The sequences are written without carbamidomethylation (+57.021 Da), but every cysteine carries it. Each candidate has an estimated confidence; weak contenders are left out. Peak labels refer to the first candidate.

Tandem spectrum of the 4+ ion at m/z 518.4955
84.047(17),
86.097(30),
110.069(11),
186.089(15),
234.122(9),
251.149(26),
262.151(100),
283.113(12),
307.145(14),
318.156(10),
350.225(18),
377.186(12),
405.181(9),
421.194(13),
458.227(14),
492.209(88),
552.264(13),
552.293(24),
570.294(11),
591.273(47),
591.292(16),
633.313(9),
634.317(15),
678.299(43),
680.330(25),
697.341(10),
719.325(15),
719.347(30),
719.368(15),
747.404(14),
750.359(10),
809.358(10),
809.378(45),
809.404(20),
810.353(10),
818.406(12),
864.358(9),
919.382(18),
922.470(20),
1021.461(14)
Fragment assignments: 262.151 -> y2 +SR; 492.209 -> y4 +DD; 591.273 -> y5 +V; 678.299 -> y6 +S; 1021.461 -> y10; 251.149 -> b2 +IH; 350.225 -> b3 +V; 680.330 -> b6 +SDQ; 809.378 -> b7 +E; 922.470 -> b8 +L; 697.341 -> b13 2+; 809.358 -> y15-NH3 2+; 186.089 -> int(AN); 458.227 -> int(ELQS); 86.097 -> immonium L/I; 110.069 -> immonium H
Sequences that fit:
#1 IHVSDQELQSANASVDDSR (0.99)
PTMs: none
Molecular formula: C83H135N27O35
Theoretical neutral mass: 2069.9614 Da
Bond coverage: 10 of 18
Protein: Ubiquitin-like modifier-activating enzyme 1 (UBA1, P22314)
Taxon: Homo sapiens
Measured neutral mass: 2069.953 Da
Order not shown by the fragments: I1-H2, S4-Q6, S10-A13, S18-R19

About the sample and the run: Biological source: Homo sapiens. Recorded for this sample: material: induced pluripotent stem cells; strain: 32R1-P32. Digestion of the proteins employed trypsin. Spectrometer: TripleTOF 5600.